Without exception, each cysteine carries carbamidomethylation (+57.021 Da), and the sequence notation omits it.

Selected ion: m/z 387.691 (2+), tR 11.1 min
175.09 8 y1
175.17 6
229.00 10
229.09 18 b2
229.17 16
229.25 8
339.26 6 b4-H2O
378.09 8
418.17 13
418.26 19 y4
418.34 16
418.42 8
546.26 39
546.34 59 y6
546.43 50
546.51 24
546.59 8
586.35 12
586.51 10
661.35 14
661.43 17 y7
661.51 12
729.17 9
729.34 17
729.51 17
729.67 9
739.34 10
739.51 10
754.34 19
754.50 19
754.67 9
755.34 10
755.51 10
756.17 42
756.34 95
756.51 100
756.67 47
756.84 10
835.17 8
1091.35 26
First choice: IDGADAGR
Confidence: 0.80
Other possibilities: nothing close

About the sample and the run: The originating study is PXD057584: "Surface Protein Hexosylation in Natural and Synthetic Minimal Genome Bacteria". Species in the dataset: Mycoplasmoides genitalium G37 and Mycoplasma mycoides subsp. capri str. GM12. The sample: strain: JCVI-Syn3A; material: membrane-enriched cell fraction; genotype: synthetic minimal genome; medium: SP4 medium with 3 mg/mL maltose; time: stationary phase; extract: trypsin/Lys-C digest, C18 cleanup. Digestion enzyme: trypsin. Data were collected on LTQ Orbitrap Velos Pro. MS2 resolution: low (0.5 m/z tolerance).